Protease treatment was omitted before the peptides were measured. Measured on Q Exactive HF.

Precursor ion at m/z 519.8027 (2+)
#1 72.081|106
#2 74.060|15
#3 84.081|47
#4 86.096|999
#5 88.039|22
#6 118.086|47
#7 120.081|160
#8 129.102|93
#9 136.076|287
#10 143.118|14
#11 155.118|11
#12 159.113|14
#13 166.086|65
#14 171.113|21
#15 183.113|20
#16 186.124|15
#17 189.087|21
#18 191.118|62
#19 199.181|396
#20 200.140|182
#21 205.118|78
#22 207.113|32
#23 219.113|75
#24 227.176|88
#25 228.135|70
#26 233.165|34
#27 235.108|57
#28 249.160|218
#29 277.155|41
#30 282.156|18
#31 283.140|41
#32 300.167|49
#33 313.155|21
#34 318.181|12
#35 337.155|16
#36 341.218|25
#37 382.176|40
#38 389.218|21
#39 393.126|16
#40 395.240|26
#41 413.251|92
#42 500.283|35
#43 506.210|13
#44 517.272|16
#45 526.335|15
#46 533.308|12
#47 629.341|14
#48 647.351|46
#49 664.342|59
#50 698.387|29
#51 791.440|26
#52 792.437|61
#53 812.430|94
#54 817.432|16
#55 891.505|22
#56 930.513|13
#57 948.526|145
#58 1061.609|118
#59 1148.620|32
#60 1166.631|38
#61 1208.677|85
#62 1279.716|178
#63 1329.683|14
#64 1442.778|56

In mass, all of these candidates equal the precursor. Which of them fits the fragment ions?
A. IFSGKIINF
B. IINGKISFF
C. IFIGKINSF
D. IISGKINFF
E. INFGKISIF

Select B (IINGKISFF). Matching b and y ions: 2 for A, 7 for B, 1 for C, 4 for D and 2 for E.

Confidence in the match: confident, 98%
What each peak is:
imm(K-NH3) 84.081
imm(L/I) 86.096
imm(F) 120.081
y1 166.086
internal GK 186.124
a2 199.181
internal IN-CO 200.140
internal SF-CO 207.113
b2 227.176
internal IN 228.135
internal SF 235.108
internal NGK 300.167
y2 313.155
b3 341.218
y3-H2O 382.176
internal INGK 413.251
b5 526.335
y6 698.387
y7 812.430